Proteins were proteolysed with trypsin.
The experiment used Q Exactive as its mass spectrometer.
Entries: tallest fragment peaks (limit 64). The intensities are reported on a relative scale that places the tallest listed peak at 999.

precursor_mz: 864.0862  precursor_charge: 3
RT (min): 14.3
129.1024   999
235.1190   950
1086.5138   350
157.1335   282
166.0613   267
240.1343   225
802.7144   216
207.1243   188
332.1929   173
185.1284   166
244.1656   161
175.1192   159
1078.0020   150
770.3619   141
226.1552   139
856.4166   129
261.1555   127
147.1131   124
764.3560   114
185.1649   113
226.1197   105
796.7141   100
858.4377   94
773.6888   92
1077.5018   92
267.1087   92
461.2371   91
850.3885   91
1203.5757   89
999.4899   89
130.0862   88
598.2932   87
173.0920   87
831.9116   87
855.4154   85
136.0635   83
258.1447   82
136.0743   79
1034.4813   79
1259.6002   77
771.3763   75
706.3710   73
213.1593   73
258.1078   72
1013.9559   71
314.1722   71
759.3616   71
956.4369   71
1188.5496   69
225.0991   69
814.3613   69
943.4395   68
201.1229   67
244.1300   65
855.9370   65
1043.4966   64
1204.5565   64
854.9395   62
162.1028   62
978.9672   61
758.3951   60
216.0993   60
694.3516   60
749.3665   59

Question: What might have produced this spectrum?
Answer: AIPHSQASEEEARKLESEHEANK, probability 0.99

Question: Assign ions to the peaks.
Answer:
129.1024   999 [y1-H2O]
235.1190   950 [unknown]
1086.5138   350 [y19++]
157.1335   282 [a2]
166.0613   267 [unknown]
240.1343   225 [unknown]
802.7144   216 [y21+++]
207.1243   188 [unknown]
332.1929   173 [y3]
185.1284   166 [b2]
244.1656   161 [unknown]
175.1192   159 [unknown]
1078.0020   150 [y19-NH3++]
770.3619   141 [y20+++]
226.1552   139 [unknown]
856.4166   129 [unknown]
261.1555   127 [y2]
147.1131   124 [y1]
764.3560   114 [unknown]
185.1649   113 [unknown]
226.1197   105 [unknown]
796.7141   100 [unknown]
858.4377   94 [unknown]
773.6888   92 [unknown]
1077.5018   92 [y19-H2O++]
267.1087   92 [unknown]
461.2371   91 [y4]
850.3885   91 [unknown]
1203.5757   89 [y21++]
999.4899   89 [unknown]
130.0862   88 [y1-NH3]
598.2932   87 [y5]
173.0920   87 [unknown]
831.9116   87 [unknown]
855.4154   85 [unknown]
136.0635   83 [unknown]
258.1447   82 [unknown]
136.0743   79 [unknown]
1034.4813   79 [y18-NH3++]
1259.6002   77 [unknown]
771.3763   75 [unknown]
706.3710   73 [y12++]
213.1593   73 [unknown]
258.1078   72 [unknown]
1013.9559   71 [unknown]
314.1722   71 [unknown]
759.3616   71 [b14-NH3++]
956.4369   71 [unknown]
1188.5496   69 [unknown]
225.0991   69 [unknown]
814.3613   69 [y7]
943.4395   68 [y16++]
201.1229   67 [unknown]
244.1300   65 [y2-NH3]
855.9370   65 [unknown]
1043.4966   64 [unknown]
1204.5565   64 [unknown]
854.9395   62 [unknown]
162.1028   62 [unknown]
978.9672   61 [y17++]
758.3951   60 [unknown]
216.0993   60 [unknown]
694.3516   60 [unknown]
749.3665   59 [unknown]